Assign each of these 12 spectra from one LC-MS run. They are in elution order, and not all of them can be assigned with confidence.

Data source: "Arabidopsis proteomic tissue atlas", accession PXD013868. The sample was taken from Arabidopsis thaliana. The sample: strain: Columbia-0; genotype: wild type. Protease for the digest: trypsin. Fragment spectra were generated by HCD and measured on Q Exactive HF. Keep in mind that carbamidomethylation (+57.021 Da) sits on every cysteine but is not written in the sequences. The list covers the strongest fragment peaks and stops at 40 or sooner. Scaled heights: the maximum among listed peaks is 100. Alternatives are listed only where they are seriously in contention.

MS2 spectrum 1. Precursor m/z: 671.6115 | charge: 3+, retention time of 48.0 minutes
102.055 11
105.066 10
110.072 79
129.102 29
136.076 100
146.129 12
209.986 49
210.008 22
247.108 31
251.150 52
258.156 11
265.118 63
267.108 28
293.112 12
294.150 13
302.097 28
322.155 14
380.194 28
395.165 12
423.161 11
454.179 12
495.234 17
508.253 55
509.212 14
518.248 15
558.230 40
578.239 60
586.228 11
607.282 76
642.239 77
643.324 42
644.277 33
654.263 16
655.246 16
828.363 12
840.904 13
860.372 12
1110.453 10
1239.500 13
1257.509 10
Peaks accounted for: 294.150: y2 +M(ox)K | 454.179: y3 +C | 642.239: y5 +GM | 860.372: y14 2+ | 293.112: b2 +EY | 1257.509: b10 | 129.102: y1-H2O | 828.363: y14-CH4SO 2+ | 1110.453: b9-H2O | 1239.500: b10-H2O | 102.055: a1 | 265.118: a2 | 136.076: imm(Y)
First choice: EYYSARDENEIGMCM(ox)K at M+1 (85%)
PTMs: oxidation on M15; Elemental formula: C82H126N22O31S3; Precursor neutral mass: 2011.813 Da (M+1 peak)

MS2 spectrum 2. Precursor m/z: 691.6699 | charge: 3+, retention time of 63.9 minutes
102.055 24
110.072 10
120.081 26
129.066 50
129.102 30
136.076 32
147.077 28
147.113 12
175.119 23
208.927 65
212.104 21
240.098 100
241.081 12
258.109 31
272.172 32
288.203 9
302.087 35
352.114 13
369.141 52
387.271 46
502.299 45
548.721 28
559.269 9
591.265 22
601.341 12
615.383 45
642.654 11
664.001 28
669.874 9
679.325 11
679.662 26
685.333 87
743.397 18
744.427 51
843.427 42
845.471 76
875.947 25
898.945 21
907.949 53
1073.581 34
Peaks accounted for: 175.119: y1 +R | 288.203: y2 +L | 387.271: y3 +V | 502.299: y4 +D | 615.383: y5 +L | 744.427: y6 +E | 845.471: y7 +T | 1073.581: y9 +DI | 601.341: y10 2+ +K | 669.874: y11 2+ +H | 743.397: y12 2+ +M(ox) | 843.427: y14 2+ +AE | 907.949: y15 2+ +E | 258.109: b2 +EQ | 875.947: y15-CH4SO 2+ | 898.945: y15-H2O 2+ | 240.098: b2-H2O | 241.081: b2-NH3 | 369.141: b3-H2O | 548.721: b9-H2O 2+ | 102.055: a1 | 685.333: parent-H2O 3+ | 110.072: imm(H)
First choice: EQEAEM(ox)HKDITELDVLR at M+1 (99%)
PTMs: oxidation on M6; Elemental formula: C86H142N24O33S; Precursor neutral mass: 2071.988 Da (M+1 peak)

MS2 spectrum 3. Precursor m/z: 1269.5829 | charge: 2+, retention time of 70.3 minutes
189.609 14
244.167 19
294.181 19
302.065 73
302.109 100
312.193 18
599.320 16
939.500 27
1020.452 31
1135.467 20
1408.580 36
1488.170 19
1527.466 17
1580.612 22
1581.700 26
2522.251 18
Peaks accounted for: 244.167: y2 +PK | 1020.452: y10 | 1408.580: y14 | 599.320: b5 | 939.500: b9-H2O | 294.181: TPL-H2O internal | 312.193: TPL internal
First choice: WTPLTSATVTASDAN(deam)GSGETEESPK at M+1 (60%)
Precursor neutral mass: 2537.151 Da (M+1 peak)

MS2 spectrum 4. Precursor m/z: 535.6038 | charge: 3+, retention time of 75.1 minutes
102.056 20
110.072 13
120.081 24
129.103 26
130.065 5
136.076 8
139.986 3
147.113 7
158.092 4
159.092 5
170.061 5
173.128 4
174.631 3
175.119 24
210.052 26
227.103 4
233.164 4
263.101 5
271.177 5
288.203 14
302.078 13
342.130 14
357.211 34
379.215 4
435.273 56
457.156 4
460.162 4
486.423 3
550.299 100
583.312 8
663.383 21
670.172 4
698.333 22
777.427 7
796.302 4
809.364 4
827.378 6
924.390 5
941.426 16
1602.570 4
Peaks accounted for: 175.119: y1 +R | 288.203: y2 +L | 435.273: y3 +F | 550.299: y4 +D | 663.383: y5 +I | 777.427: y6 +N | 357.211: b3 +KLD | 583.312: b5 +PE | 698.333: b6 +D | 827.378: b7 +E | 941.426: b8 +N | 158.092: y1-NH3 | 271.177: y2-NH3 | 809.364: b7-H2O | 924.390: b8-NH3 | 227.103: PE internal | 263.101: DF internal | 342.130: DPE internal | 457.156: DPED internal | 102.056: imm(E) | 120.081: imm(F)
First choice: KLDPEDENIDFLR at M+1 (99%)
PTMs: none; Elemental formula: C70H110N18O25; Precursor neutral mass: 1603.790 Da (M+1 peak)

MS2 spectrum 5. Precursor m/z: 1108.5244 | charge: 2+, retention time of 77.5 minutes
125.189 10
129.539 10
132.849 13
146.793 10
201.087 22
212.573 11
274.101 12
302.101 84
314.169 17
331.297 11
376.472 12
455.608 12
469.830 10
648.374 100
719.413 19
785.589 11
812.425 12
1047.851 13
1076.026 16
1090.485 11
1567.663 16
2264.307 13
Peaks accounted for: 648.374: y6 | 719.413: y7 +A | 201.087: b2 +AE | 314.169: b3 +I | 1567.663: b13 | 1076.026: parent-CH4SO 2+
First choice: AEIYSDYM(ox)QEHLAPSGFLK at M+1 (60%)
Precursor neutral mass: 2215.034 Da (M+1 peak)

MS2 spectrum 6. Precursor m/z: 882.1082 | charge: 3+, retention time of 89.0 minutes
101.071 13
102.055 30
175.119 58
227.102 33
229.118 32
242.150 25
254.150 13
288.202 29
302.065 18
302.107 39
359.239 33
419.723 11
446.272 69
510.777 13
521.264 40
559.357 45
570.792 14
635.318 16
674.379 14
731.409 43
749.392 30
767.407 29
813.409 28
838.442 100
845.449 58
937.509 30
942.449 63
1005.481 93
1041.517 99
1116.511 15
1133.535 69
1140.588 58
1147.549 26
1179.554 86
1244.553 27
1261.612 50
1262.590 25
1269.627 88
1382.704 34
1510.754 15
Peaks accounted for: 175.119: y1 +R | 288.202: y2 +L | 359.239: y3 +A | 446.272: y4 +S | 559.357: y5 +L | 674.379: y6 +D | 731.409: y7 +G | 845.449: y8 +N | 1005.481: y9 +C | 1133.535: y10 +Q | 1261.612: y11 +Q | 813.409: b7 | 942.449: b8 +E | 1041.517: b9 +V | 521.264: b9 2+ | 1140.588: b10 +V | 570.792: b10 2+ | 1269.627: b11 +E | 635.318: b11 2+ | 1382.704: b12 +L | 1510.754: b13 +Q | 1116.511: y10-NH3 | 1244.553: y11-NH3 | 229.118: EV internal | 242.150: LQ internal | 101.071: imm(Q) | 102.055: imm(E)
First choice: IRGELEDEVVELQQCNGDLSALR at M+1 (99%)
PTMs: only the fixed ones; Elemental formula: C109H183N33O41S; Precursor neutral mass: 2643.303 Da (M+1 peak)

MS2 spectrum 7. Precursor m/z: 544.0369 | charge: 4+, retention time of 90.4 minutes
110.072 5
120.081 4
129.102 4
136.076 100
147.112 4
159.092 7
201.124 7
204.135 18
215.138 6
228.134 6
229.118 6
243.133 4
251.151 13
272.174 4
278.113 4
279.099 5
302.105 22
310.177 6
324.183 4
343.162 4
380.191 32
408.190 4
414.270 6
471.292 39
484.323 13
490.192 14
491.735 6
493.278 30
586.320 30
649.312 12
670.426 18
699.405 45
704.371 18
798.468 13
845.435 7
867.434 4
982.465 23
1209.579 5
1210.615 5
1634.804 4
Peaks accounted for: 147.112: y1 +K | 204.135: y2 +G | 414.270: y4 +PI | 471.292: y5 +G | 586.320: y6 +D | 699.405: y7 +I | 798.468: y8 +V | 251.151: b2 +IH | 380.191: b3 +E | 493.278: b4 +L | 324.183: b6 2+ +PG | 704.371: b7 +G | 867.434: b8 +Y | 982.465: b9 +D | 491.735: b9 2+ | 1209.579: b11 +IN | 129.102: y1-H2O | 201.124: DI-CO internal | 215.138: EL-CO internal | 228.134: IN internal | 229.118: DI internal | 243.133: EL internal | 278.113: NY internal | 279.099: YD internal | 343.162: DIN internal | 490.192: PGGYD internal | 110.072: imm(H) | 136.076: imm(Y)
First choice: IHELPGGYDINYVIDGPIGK at M+3 (99%)
PTMs: none; Elemental formula: C100H152N24O30; Precursor neutral mass: 2172.118 Da (M+3 peak)

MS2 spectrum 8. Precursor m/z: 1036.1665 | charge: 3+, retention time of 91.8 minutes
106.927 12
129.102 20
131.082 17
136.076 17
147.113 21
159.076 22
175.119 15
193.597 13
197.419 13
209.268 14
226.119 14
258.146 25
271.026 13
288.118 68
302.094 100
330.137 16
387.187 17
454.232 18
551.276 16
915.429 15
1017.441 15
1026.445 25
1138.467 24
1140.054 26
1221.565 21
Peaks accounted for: 147.113: y1 +K | 551.276: y5 | 1140.054: y21 2+ | 1221.565: y22 2+ +Y | 159.076: b2 +SA | 288.118: b3 +E | 387.187: b4 +V | 129.102: y1-H2O | 131.082: a2 | 136.076: imm(Y)
First choice: SAEVYLYGGQVSSWKNENGEELLVMSSK at M+2 (85%)
PTMs: none; Elemental formula: C136H210N34O47S; Precursor neutral mass: 3105.478 Da (M+2 peak)

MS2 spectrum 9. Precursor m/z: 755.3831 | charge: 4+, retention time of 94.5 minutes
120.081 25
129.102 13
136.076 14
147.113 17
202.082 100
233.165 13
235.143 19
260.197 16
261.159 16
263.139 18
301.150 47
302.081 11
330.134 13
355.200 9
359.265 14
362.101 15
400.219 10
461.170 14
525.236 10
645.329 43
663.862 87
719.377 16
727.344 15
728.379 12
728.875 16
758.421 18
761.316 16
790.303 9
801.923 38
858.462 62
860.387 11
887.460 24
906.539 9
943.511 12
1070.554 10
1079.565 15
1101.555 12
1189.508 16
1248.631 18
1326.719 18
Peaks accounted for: 147.113: y1 +K | 260.197: y2 +I | 359.265: y3 +V | 906.539: y8 | 1326.719: y12 | 663.862: y12 2+ | 728.379: y13 2+ +E | 801.923: y14 2+ +F | 858.462: y15 2+ +L | 943.511: y17 2+ +GI | 1079.565: y20 2+ +ASN | 202.082: b2 +SN | 301.150: b3 +V | 400.219: b4 +V | 761.316: b7 +DDM | 860.387: b8 +V | 1189.508: b12 | 129.102: y1-H2O | 719.377: y13-H2O 2+ | 1070.554: y20-H2O 2+ | 233.165: LF-CO internal | 261.159: LF internal | 362.101: DDM internal | 461.170: VDDM internal | 120.081: imm(F) | 728.875: y13 2+ isotope
First choice: SNVVDDMVASNGILFEPGEHPDHVVVIK at M+1 (98%)
PTMs: none; Elemental formula: C133H209N35O43S; Precursor neutral mass: 3017.503 Da (M+1 peak)

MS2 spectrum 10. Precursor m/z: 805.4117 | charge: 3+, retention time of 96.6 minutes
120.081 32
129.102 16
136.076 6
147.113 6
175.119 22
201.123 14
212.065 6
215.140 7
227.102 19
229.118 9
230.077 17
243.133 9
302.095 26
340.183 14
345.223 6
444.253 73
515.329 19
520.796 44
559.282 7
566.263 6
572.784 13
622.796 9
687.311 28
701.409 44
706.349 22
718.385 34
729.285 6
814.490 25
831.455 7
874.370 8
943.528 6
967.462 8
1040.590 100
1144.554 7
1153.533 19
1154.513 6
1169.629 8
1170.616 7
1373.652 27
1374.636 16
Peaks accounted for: 175.119: y1 +R | 345.223: y3 +GL | 515.329: y5 +AV | 701.409: y6 +W | 814.490: y7 +I | 943.528: y8 +E | 1040.590: y9 +P | 520.796: y9 2+ | 1169.629: y10 +E | 230.077: b2 +DN | 874.370: b7 | 566.263: b9 2+ +KE | 622.796: b10 2+ +L | 687.311: b11 2+ +E | 212.065: b2-H2O | 215.140: EL-CO internal | 227.102: EP internal | 243.133: EL internal | 340.183: LEP internal | 120.081: imm(F)
First choice: DNPFREDKELEPEIWAVGLR at M+1 (99%)
PTMs: none; Elemental formula: C108H165N29O34; Precursor neutral mass: 2413.213 Da (M+1 peak)

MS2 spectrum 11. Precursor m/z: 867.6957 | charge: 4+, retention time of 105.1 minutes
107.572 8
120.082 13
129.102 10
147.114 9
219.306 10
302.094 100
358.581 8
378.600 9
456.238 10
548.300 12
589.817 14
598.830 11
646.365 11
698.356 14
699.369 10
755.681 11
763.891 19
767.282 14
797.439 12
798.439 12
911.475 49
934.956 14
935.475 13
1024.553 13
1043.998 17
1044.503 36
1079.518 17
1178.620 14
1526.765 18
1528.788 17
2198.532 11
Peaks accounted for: 147.114: y1 +K | 1526.765: y13 | 763.891: y13 2+ | 934.956: y16 2+ +ENV | 1043.998: y18 2+ +AM(ox) | 1079.518: y19 2+ +A | 698.356: b7 | 797.439: b8 +V | 911.475: b10 +GG | 456.238: b10 2+ | 1024.553: b11 +L | 548.300: b12 2+ +A | 598.830: b13 2+ +T | 129.102: y1-H2O | 1178.620: b13-H2O | 589.817: b13-H2O 2+ | 646.365: b14-H2O 2+ | 120.082: imm(F) | 798.439: b8 isotope | 1044.503: y18 2+ isotope
First choice: HTVFGGVVGGLATLAAM(ox)ENVPVDESDRPLEEIK at M+1 (90%)
PTMs: oxidation on M17; Elemental formula: C151H244N40O51S; Precursor neutral mass: 3466.754 Da (M+1 peak)

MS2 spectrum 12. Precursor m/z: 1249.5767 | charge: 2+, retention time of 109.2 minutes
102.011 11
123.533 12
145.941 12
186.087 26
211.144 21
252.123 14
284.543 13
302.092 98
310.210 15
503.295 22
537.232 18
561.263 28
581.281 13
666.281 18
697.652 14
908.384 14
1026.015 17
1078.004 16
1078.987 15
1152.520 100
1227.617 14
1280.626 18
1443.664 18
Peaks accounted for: 537.232: y4 | 666.281: y5 +E | 1152.520: y9 | 1280.626: y10 +K | 1443.664: y11 +Y | 186.087: b2 +GQ | 561.263: b5 +FDL
First choice: GQFDLFQSMYKPFLEECETK at M+1 (90%)
PTMs: only the fixed ones; Elemental formula: C113H165N25O35S2; Precursor neutral mass: 2497.139 Da (M+1 peak)